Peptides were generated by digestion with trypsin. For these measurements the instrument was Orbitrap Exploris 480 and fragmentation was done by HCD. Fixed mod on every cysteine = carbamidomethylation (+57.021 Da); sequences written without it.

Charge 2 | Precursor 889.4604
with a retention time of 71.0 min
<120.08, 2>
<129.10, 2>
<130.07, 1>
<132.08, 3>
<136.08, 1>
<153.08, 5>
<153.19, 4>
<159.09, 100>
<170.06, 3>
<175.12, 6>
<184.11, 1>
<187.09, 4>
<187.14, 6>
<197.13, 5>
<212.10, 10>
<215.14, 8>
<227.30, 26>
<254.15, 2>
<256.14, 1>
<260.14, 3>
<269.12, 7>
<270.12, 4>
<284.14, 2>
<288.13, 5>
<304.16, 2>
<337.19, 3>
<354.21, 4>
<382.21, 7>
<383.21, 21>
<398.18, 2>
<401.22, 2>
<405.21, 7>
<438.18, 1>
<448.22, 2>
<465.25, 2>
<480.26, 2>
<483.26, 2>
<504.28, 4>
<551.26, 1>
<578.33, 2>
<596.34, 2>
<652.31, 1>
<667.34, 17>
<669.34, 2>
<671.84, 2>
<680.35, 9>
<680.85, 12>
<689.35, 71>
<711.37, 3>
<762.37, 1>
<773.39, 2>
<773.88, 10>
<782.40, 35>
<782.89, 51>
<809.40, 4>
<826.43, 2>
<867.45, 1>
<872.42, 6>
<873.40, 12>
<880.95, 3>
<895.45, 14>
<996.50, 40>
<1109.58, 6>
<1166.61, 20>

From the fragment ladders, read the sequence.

The precursor ion at m/z 889.4604 carries charge 2+, so its neutral mass is 1776.906 Da.

y series, reading in from the C-terminus, initial value water plus a proton (19.018):
y1 175.12: +156.10 = R
y2 304.16: +129.04 = E
y3 405.21: +101.05 = T
y4 504.28: +99.07 = V
y5 667.34: +163.06 = Y
y7 895.45: +228.11 = a gap that could be D + L/I, or E + V, or M + P
y8 996.50: +101.05 = T
y9 1109.58: +113.08 = L/I
y10 1166.61: +57.03 = G
Remainder from the last y ion to MH+: 611.30 = a gap of unknown composition

Stepping through the b ions from the N-terminus, beginning from a proton (1.007):
b2 215.14: +214.13 = a gap that could be L/I + T
b3 401.22: +186.08 = W
b ion 669.34: +268.12 = a gap of unknown composition

b 401.22 plus y 1166.61 differs from the neutral mass plus two protons by 211.09 = a gap that could be N + P

So far the sequence reads [gap 214.13]W[gap 211.09]GLT[gap 228.11]YVTER, with masses in place of the unread parts. Any L could be I.

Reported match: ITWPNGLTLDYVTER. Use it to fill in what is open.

214.13 = IT (calculated 214.132)
211.09 = PN (calculated 211.096)
228.11 = LD (calculated 228.111)
Calculated mass 1776.905 Da; observed 1776.906 Da.

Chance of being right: 0.99
Marked peaks: immonium Y at 136.08, immonium W at 159.09, y1 at 175.12, PN-CO internal at 184.11, a2 at 187.14, b2-H2O at 197.13, PN internal at 212.10, b2 at 215.14, WP-CO internal at 256.14, TW-CO internal at 260.14, PNG internal at 269.12, TW-H2O internal at 270.12, WP internal at 284.14, TW internal at 288.13, y2 at 304.16, PNGL internal at 382.21, b3-H2O at 383.21, WPN internal at 398.18, b3 at 401.22, y3 at 405.21, b4-H2O at 480.26, PNGLT internal at 483.26, y4 at 504.28, PNGLTL internal at 596.34, b6-NH3 at 652.31, y5 at 667.34, b6 at 669.34, y12-H2O++ at 680.35, y12-NH3++ at 680.85, y12++ at 689.35, y13-H2O++ at 773.39, y13-NH3++ at 773.88, y13++ at 782.40, y13++ isotope at 782.89, y7 at 895.45, y8 at 996.50, y9 at 1109.58, y10 at 1166.61